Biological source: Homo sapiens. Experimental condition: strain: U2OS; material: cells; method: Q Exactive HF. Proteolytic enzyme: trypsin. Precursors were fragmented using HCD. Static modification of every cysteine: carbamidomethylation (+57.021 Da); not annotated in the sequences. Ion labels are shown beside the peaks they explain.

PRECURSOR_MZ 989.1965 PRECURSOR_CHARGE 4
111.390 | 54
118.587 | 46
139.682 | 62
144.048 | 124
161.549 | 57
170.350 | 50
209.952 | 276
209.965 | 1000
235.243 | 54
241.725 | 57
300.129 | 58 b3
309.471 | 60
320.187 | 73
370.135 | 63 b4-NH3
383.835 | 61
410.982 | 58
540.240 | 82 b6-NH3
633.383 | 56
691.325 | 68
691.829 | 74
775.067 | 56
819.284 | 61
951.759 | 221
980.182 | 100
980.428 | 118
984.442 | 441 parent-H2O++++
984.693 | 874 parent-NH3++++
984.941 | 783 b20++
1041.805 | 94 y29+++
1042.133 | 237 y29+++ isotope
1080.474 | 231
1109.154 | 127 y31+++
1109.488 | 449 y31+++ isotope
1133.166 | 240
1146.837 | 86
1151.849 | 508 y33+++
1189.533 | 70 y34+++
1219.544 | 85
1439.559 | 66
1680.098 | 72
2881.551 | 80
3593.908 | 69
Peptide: QGNSLGASDGVDNTVRPGDQGSSSQPNSEERGENTSYR at M+1
Match probability: 0.45
Alternatives: n/a